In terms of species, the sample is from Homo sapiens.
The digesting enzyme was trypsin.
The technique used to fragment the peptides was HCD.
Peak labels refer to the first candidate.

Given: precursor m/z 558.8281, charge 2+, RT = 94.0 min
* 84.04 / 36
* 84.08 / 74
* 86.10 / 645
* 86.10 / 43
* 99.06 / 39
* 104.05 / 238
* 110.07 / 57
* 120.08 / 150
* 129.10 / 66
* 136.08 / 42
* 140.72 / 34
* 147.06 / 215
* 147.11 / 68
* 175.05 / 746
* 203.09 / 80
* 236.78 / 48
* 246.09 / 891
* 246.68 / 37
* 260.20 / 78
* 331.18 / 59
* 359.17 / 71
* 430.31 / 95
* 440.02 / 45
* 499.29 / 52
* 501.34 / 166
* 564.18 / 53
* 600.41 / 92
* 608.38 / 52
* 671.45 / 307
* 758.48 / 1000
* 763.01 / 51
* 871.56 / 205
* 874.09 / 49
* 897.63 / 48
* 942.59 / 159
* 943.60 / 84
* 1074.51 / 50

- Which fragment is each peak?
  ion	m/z
y1	147.11
y2	260.20
y4	430.31
y5	501.34
y6	600.41
y7	671.45
y8	758.48
y9	871.56
y10	942.59
b1	175.05
b2	246.09
b3	359.17
y1-H2O	129.10
a1	147.06
a3	331.18
imm K-NH3	84.08
imm L/I	86.10
imm M	104.05

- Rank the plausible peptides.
  (+43.01)-MAISAVAGILK (prob. 0.99)

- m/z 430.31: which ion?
  The ion at m/z 430.31 is y4, corresponding to the last 4 residues (GILK), charge 1+.